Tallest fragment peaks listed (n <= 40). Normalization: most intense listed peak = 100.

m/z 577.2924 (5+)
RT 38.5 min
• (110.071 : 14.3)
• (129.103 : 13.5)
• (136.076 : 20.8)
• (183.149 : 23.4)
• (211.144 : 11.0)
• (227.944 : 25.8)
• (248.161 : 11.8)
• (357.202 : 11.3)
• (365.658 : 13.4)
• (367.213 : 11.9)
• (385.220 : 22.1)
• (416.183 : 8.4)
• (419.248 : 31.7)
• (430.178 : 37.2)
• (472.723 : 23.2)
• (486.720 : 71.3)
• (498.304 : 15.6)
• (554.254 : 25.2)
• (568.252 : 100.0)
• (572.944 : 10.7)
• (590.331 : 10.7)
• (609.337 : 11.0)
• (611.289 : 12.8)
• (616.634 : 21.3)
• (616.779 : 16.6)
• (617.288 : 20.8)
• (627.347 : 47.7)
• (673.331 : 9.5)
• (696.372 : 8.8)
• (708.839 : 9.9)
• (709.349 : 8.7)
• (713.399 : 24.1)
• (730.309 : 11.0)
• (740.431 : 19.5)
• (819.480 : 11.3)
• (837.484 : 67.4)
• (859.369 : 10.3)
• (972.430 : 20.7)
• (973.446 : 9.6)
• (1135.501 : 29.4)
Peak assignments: {"248.16": "y2", "385.22": "y3", "498.30": "y4", "627.35": "y5", "740.43": "y6", "837.48": "y7", "419.25": "y7++", "730.31": "b6", "365.66": "b6++", "430.18": "b7++", "972.43": "b8", "486.72": "b8++", "1135.50": "b9", "568.25": "b9++", "616.78": "b10++", "708.84": "b12++", "572.94": "b15+++", "129.10": "y1-H2O", "367.21": "y3-H2O", "609.34": "y5-H2O", "819.48": "y7-H2O", "183.15": "int(PI-CO)", "211.14": "int(PI)", "590.33": "int(PIELH)", "110.07": "Imm-H", "136.08": "Imm-Y"}
Peptide call: GPDHWHELYPIAKGDNQSPIELHTK
Match confidence: confident, 99%
PTMs: none; Calculated mass: 2881.4147 Da; Matched intensity: 75%; Precursor neutral mass: 2881.426 Da

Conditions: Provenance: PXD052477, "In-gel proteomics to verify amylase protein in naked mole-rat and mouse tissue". Species listed for the study: Mus musculus and Heterocephalus glaber. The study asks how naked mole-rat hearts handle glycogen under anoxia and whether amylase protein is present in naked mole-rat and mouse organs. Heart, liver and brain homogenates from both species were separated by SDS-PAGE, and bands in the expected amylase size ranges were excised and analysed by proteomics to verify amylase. Recorded for this sample: extract: in-gel tryptic digest. Proteolytic enzyme: trypsin. Acquisition: HCD on Orbitrap Exploris 480.